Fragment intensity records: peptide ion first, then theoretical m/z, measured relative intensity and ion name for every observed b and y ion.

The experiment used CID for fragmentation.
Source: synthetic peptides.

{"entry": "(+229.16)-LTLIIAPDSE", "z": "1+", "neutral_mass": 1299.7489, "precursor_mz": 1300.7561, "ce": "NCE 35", "ions": [[444.302, 11, "b2"], [447.172, 1, "y4"], [557.386, 29, "b3"], [670.470, 55, "b4"], [783.554, 71, "b5"], [854.591, 100, "b6"], [951.644, 2, "b7"], [1066.671, 28, "b8"], [1153.703, 12, "b9"]]}

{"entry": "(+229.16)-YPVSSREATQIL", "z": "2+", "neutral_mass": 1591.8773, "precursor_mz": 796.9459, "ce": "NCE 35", "ions": [[393.234, 34, "b1"], [460.264, 3, "b6 2+"], [490.286, 2, "b2"], [502.772, 1, "y9 2+"], [524.785, 4, "b7 2+"], [560.303, 2, "b8 2+"], [589.355, 7, "b3"], [610.827, 3, "b9 2+"], [674.857, 59, "b10 2+"], [676.387, 4, "b4"], [731.399, 99, "b11 2+"], [763.419, 4, "b5"], [830.473, 1, "y7"], [917.505, 3, "y8"], [919.520, 1, "b6"], [1004.537, 6, "y9"], [1048.562, 1, "b7"], [1103.605, 3, "y10"], [1119.600, 2, "b8"], [1200.658, 100, "y11"], [1220.647, 2, "b9"], [1348.706, 3, "b10"]]}

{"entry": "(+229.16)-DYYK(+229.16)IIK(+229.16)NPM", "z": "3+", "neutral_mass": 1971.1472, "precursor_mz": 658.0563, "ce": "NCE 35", "ions": [[247.111, 8, "y2"], [345.197, 28, "b1"], [361.154, 3, "y3"], [508.260, 11, "b2"], [514.794, 47, "b4 2+"], [571.337, 69, "b5 2+"], [627.879, 28, "b6 2+"], [651.423, 6, "y7 2+"], [671.324, 6, "b3"], [718.412, 42, "y4"], [732.954, 19, "y8 2+"], [806.508, 33, "b7 2+"], [814.486, 100, "y9 2+"], [831.496, 31, "y5"], [863.529, 50, "b8 2+"], [912.055, 6, "b9 2+"], [944.580, 17, "y6"], [1028.582, 3, "b4"], [1141.666, 6, "b5"], [1254.750, 3, "b6"]]}

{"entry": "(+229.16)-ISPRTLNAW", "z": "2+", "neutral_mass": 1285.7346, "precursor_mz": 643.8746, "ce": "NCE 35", "ions": [[205.097, 6, "y1"], [276.134, 5, "y2"], [342.224, 13, "b4 2+"], [343.254, 41, "b1"], [390.177, 2, "y3"], [392.748, 8, "b5 2+"], [429.235, 1, "y7 2+"], [430.286, 34, "b2"], [449.290, 5, "b6 2+"], [472.751, 3, "y8 2+"], [503.261, 2, "y4"], [506.311, 64, "b7 2+"], [527.339, 3, "b3"], [541.830, 90, "b8 2+"], [604.309, 10, "y5"], [683.440, 5, "b4"], [760.410, 3, "y6"], [784.488, 3, "b5"], [857.463, 35, "y7"], [897.572, 4, "b6"], [944.495, 100, "y8"], [1011.615, 10, "b7"], [1082.652, 13, "b8"]]}

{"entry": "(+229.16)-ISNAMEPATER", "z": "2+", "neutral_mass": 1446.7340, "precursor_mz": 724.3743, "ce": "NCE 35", "ions": [[304.162, 1, "y2"], [343.254, 14, "b1"], [405.209, 1, "y3"], [430.286, 6, "b2"], [544.329, 11, "b3"], [573.299, 84, "y5"], [615.366, 19, "b4"], [702.342, 17, "y6"], [746.407, 20, "b5"], [833.382, 11, "y7"], [875.449, 100, "b6"], [904.419, 11, "y8"], [972.502, 2, "b7"], [1018.462, 9, "y9"], [1043.539, 7, "b8"], [1105.494, 41, "y10"], [1144.587, 3, "b9"], [1273.630, 12, "b10"]]}

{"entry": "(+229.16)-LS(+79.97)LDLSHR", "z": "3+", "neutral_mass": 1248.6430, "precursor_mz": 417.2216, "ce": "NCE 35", "ions": [[156.593, 4, "y2 2+"], [175.119, 12, "y1"], [200.109, 11, "y3 2+"], [256.651, 87, "y4 2+"], [312.178, 25, "y2"], [314.164, 19, "y5 2+"], [343.254, 4, "b1"], [370.706, 32, "y6 2+"], [399.210, 100, "y3"], [454.205, 1, "y7 2+"], [510.253, 9, "b2"], [512.294, 26, "y4"], [538.273, 7, "b7 2+"], [623.337, 3, "b3"], [627.321, 3, "y5"], [738.364, 36, "b4"], [740.405, 2, "y6"], [851.448, 3, "b5"]]}

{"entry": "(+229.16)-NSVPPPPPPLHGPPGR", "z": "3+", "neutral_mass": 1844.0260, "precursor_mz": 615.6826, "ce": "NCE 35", "ions": [[310.667, 5, "y6 2+"], [344.213, 1, "b1"], [415.735, 1, "y8 2+"], [426.246, 3, "y4"], [431.245, 8, "b2"], [464.262, 6, "y9 2+"], [483.267, 5, "y5"], [512.788, 27, "y10 2+"], [530.314, 73, "b3"], [561.314, 43, "y11 2+"], [627.366, 5, "b4"], [658.367, 100, "y13 2+"], [681.890, 4, "b11 2+"], [710.401, 6, "b12 2+"], [724.419, 3, "b5"], [733.410, 1, "y7"], [821.472, 2, "b6"], [830.463, 9, "y8"], [835.964, 1, "b15 2+"], [927.516, 24, "y9"], [1024.569, 22, "y10"], [1121.621, 9, "y11"], [1218.674, 2, "y12"]]}

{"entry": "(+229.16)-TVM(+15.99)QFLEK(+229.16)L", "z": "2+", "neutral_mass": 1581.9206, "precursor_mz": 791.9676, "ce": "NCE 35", "ions": [[430.286, 5, "b2"], [489.360, 16, "y2"], [618.402, 32, "y3"], [705.380, 5, "b4"], [726.420, 100, "b8 2+"], [731.486, 11, "y4"], [878.555, 5, "y5"], [1094.575, 5, "b7"]]}

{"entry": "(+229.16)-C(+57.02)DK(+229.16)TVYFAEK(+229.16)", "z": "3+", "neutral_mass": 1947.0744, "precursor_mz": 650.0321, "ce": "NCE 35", "ions": [[362.216, 2, "y4 2+"], [376.276, 19, "y1"], [390.201, 4, "b1"], [431.746, 8, "b3 2+"], [482.270, 25, "b4 2+"], [505.318, 57, "y2"], [531.805, 67, "b5 2+"], [576.355, 31, "y3"], [613.336, 67, "b6 2+"], [686.870, 40, "b7 2+"], [722.389, 100, "b8 2+"], [723.424, 49, "y4"], [779.948, 5, "y9 2+"], [786.910, 25, "b9 2+"], [862.486, 2, "b3"], [886.487, 51, "y5"], [963.533, 2, "b4"], [985.556, 5, "y6"], [1062.602, 3, "b5"], [1086.603, 3, "y7"], [1225.665, 2, "b6"], [1372.734, 1, "b7"]]}

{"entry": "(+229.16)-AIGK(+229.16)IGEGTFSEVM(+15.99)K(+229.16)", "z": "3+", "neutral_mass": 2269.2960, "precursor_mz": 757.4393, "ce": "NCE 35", "ions": [[414.291, 25, "b2"], [471.313, 25, "b3"], [564.363, 100, "b7 2+"], [622.380, 25, "y3"], [643.398, 50, "b9 2+"], [716.932, 75, "b10 2+"], [751.422, 25, "y4"], [824.969, 100, "b12 2+"], [838.454, 25, "y5"], [874.503, 75, "b13 2+"], [985.523, 50, "y6"], [1143.592, 25, "y8"]]}

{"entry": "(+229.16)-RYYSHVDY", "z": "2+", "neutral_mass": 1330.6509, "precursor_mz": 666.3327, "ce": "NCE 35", "ions": [[386.271, 2, "b1"], [400.219, 1, "b4 2+"], [468.748, 33, "b5 2+"], [518.282, 19, "b6 2+"], [533.235, 2, "y4"], [549.335, 1, "b2"], [575.796, 100, "b7 2+"], [620.267, 1, "y5"], [712.398, 2, "b3"], [783.331, 2, "y6"], [799.430, 2, "b4"], [936.489, 4, "b5"]]}

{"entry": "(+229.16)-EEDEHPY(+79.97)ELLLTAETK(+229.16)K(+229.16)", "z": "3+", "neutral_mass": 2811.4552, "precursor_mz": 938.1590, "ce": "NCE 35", "ions": [[359.213, 9, "b1"], [367.270, 2, "y2 2+"], [376.276, 28, "y1"], [417.794, 12, "y3 2+"], [435.196, 2, "b5 2+"], [482.316, 3, "y4 2+"], [483.722, 1, "b6 2+"], [488.255, 14, "b2"], [517.834, 6, "y5 2+"], [568.358, 11, "y6 2+"], [603.282, 82, "b3"], [605.237, 10, "b7 2+"], [624.900, 9, "y7 2+"], [669.758, 15, "b8 2+"], [681.442, 6, "y8 2+"], [726.300, 37, "b9 2+"], [732.325, 44, "b4"], [733.534, 27, "y2"], [737.984, 9, "y9 2+"], [782.842, 45, "b10 2+"], [802.505, 6, "y10 2+"], [834.581, 30, "y3"], [839.384, 9, "b11 2+"], [869.384, 66, "b5"], [889.908, 31, "b12 2+"], [924.020, 22, "y11 2+"], [925.427, 8, "b13 2+"], [963.624, 33, "y4"], [966.437, 2, "b6"], [972.547, 100, "y12 2+"], [989.948, 2, "b14 2+"], [1034.661, 24, "y5"], [1041.076, 45, "y13 2+"], [1105.597, 23, "y14 2+"], [1135.709, 43, "y6"], [1163.111, 13, "y15 2+"], [1219.101, 15, "b16 2+"], [1227.632, 6, "y16 2+"], [1248.793, 24, "y7"], [1338.509, 3, "b8"], [1361.877, 4, "y8"], [1451.593, 1, "b9"], [1474.961, 5, "y9"], [1564.677, 3, "b10"], [1604.004, 5, "y10"], [1677.761, 2, "b11"], [1847.033, 1, "y11"], [1978.888, 1, "b14"]]}